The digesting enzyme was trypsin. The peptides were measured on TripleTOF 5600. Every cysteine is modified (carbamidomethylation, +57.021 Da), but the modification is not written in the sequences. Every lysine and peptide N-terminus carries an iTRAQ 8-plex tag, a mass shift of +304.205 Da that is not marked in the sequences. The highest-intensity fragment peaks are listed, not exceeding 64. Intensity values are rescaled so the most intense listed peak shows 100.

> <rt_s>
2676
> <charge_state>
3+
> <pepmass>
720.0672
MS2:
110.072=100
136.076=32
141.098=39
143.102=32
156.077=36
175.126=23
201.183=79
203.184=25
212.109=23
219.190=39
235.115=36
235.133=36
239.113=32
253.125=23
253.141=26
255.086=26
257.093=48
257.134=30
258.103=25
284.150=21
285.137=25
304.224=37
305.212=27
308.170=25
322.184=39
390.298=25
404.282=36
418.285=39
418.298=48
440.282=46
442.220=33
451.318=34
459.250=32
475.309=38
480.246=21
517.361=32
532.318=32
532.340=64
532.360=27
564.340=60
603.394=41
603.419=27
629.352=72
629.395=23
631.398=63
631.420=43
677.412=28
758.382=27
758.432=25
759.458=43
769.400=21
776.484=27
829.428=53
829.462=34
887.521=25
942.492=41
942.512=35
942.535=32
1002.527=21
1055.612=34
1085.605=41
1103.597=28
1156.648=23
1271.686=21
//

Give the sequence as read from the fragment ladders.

Precursor m/z 720.0672, charge 3+, neutral mass 2157.180 Da.

Starting from water plus a proton (19.018), the y series reads from the C-terminus:
y2 322.184: +303.166 = a gap that could be F + R
y3 459.250: +137.066 = H
y5 629.352: +170.102 = a gap that could be A + V, or G + L/I
y6 758.382: +129.030 = E
y7 829.428: +71.046 = A
y8 942.512: +113.084 = L/I
y9 1055.612: +113.100 = L/I
y10 1156.648: +101.036 = T
y11 1271.686: +115.038 = D
From the final y ion to the whole peptide (MH+): 886.50 = unidentified residues

From the N-terminus, the b series, with one proton (1.007) as its origin:
b1 418.298: +417.291 = L/I with the terminal +304.21
b2 475.309: +57.011 = G
b3 532.340: +57.031 = G
b4 631.398: +99.058 = V
b5 759.458: +128.060 = Q
b6 887.521: +128.063 = Q
b8 1103.597: +216.076 = a gap that could be D + T, or E + S

Reading, N- to C-terminus: LGGVQQDTLLAE(170.102 Da)H(303.166 Da) (unresolved stretches are given as masses). Any L could be I.

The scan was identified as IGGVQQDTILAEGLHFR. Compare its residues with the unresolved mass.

Gap 170.102 -> GL (170.106)
Gap 303.166 -> FR (303.170)
Total: 2157.185 Da calculated, 2157.180 Da from the precursor.

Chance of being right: 99%
Annotated peaks: {"imm. H": 110.072, "y5": 629.352, "b3": 532.340, "b4": 631.398, "y7": 829.428, "b1": 418.298, "b5": 759.458, "b8-H2O": 1085.605, "y2": 322.184, "b2": 475.309, "y8": 942.512, "y9": 1055.612, "y3-NH3": 442.220, "y3": 459.250, "b8": 1103.597, "y6": 758.382, "cleaved tag": 305.212, "a1": 390.298, "internal-GLH": 308.170, "b6": 887.521, "y10": 1156.648, "y11": 1271.686}